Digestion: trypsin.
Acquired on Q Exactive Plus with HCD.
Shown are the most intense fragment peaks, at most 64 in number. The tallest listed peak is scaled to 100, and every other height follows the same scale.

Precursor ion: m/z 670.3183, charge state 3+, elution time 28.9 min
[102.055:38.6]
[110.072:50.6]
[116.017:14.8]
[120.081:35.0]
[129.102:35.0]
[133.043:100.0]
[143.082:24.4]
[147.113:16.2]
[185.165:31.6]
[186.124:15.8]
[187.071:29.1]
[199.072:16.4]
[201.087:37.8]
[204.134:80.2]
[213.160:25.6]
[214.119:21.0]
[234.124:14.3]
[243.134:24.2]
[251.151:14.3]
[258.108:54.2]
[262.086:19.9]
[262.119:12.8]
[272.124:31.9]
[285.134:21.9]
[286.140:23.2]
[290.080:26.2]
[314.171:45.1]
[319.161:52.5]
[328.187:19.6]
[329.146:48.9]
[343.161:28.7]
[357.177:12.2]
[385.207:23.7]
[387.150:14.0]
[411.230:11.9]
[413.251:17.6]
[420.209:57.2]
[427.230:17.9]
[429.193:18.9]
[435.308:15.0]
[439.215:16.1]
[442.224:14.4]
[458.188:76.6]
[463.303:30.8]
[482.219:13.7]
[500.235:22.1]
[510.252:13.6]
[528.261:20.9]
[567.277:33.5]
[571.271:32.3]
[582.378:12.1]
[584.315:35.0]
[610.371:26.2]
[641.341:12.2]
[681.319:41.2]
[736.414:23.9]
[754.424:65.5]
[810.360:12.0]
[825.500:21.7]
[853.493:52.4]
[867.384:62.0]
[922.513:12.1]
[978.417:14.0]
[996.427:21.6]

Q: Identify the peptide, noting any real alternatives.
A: VLIHFSGVC(cam)EGENFTDGK (high)

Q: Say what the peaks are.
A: 102.055 immonium E | 110.072 immonium H | 120.081 immonium F | 129.102 y1-H2O | 133.043 immonium C(cam) | 147.113 y1 | 185.165 a2 | 186.124 y2-H2O | 204.134 y2 | 213.160 b2 | 319.161 y3 | 420.209 y4 | 435.308 a4 | 463.303 b4 | 567.277 y5 | 582.378 a5 | 610.371 b5 | 681.319 y6 | 736.414 b7-H2O | 754.424 b7 | 810.360 y7 | 825.500 a8 | 853.493 b8 | 867.384 y8 | 978.417 y9-H2O | 996.427 y9

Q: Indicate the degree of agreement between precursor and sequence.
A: The mass error is -1.5 ppm, as the calculated m/z is 670.3193.

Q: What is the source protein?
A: Trigger factor (tig, A0AA91DD60, Methylomonas koyamae), residues 162 to 179.

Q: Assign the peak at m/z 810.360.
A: The identity of the m/z 810.360 peak is y7: the last 7 residues (ENFTDGK), charge 1+.